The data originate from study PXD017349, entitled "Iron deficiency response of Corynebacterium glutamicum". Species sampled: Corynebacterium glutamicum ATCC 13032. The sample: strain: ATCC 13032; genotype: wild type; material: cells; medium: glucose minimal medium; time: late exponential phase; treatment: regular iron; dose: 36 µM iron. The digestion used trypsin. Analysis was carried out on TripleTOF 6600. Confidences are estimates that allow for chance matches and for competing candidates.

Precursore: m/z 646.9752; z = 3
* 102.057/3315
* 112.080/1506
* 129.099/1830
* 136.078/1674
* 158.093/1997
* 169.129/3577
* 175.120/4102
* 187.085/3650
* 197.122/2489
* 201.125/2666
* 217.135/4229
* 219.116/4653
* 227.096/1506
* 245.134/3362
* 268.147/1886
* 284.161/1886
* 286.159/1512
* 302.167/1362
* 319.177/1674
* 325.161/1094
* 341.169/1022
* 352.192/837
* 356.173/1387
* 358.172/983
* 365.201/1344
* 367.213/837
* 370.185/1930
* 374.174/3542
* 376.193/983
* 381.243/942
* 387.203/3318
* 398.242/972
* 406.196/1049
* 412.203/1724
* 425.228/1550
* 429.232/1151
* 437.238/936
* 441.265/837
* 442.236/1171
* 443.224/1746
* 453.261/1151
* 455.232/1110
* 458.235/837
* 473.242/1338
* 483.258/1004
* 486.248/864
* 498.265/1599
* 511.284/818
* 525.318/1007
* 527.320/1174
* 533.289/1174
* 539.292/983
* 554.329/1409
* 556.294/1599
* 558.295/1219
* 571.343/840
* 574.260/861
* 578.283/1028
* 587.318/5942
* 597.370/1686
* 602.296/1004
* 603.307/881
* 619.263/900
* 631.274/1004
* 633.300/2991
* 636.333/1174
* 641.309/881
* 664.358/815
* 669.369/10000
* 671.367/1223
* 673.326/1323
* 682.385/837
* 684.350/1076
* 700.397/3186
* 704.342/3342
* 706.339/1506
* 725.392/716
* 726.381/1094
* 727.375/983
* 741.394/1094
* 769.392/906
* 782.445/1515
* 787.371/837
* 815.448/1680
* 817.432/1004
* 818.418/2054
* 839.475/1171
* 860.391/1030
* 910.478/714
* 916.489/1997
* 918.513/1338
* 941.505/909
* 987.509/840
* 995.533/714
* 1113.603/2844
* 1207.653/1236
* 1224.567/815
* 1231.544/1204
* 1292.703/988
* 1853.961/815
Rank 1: YMPFEVEVEDISLPDR (fairly high)
Modified residues: none
Theoretical neutral mass: 1937.9081 Da
Bonds covered: 5 of 15
Organism: Corynebacterium glutamicum
Peaks accounted for:
102.057  Imm-E
136.078  Imm-Y
158.093  y1-NH3
175.120  y1
387.203  y3
483.258  y4-NH3
578.283  y10-NH3^2
587.318  y5
636.333  y11^2
641.309  precursor-NH3^3
682.385  y6-H2O
700.397  y6
Likely interfering peptide: GRAVGIDLGTTNSVVSVLEGGEPVVIANAEGSR (5+), giving y3 319.177, y6 633.300, b7 669.369, y7 704.342, b9 839.475, y9 916.489